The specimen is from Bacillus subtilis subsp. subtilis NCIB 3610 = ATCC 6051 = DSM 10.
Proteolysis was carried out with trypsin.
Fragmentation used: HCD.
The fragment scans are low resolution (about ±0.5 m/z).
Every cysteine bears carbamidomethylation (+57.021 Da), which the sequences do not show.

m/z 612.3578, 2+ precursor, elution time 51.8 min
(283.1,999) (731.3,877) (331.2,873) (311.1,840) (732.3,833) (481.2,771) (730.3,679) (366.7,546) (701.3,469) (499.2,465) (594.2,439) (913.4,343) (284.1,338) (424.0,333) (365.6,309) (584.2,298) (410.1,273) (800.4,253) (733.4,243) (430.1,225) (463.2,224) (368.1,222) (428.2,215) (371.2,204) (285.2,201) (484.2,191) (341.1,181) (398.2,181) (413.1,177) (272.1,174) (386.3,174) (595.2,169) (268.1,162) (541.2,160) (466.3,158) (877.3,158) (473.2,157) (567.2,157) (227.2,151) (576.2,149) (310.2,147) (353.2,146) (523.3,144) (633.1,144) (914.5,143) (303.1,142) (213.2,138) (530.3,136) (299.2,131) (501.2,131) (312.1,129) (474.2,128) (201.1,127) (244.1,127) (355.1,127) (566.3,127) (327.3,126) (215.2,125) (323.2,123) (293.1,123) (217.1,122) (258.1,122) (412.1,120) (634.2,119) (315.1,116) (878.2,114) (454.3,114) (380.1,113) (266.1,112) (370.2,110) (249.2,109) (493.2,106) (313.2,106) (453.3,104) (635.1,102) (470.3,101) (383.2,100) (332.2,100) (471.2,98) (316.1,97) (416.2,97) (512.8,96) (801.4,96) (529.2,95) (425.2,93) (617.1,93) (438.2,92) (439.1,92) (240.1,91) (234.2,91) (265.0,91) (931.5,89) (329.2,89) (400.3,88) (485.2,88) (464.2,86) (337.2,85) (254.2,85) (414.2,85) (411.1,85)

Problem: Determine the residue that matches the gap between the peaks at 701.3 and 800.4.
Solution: Taking the difference yields 99.1, in agreement with valine (V), residue mass 99.1.

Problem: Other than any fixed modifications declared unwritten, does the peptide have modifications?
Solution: Negative.

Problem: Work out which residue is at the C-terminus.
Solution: Lysine, i.e. K.

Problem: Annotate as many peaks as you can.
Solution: 234.2 [y_2], 283.1 [a_2], 293.1 [b_2-H2O], 311.1 [b_2], 331.2 [y_3], 424.0 [b_3], 425.2 [b_3 M+1], 430.1 [y_4], 501.2 [y_5], 523.3 [b_4], 701.3 [y_7], 800.4 [y_8], 801.4 [y_8 M+1], 913.4 [y_9], 914.5 [y_9 M+1]

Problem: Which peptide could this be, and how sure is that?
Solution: FYLVSLAVPSK, almost certain

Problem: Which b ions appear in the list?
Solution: b2, b3 and b4.

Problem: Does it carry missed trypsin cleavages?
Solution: No site was missed.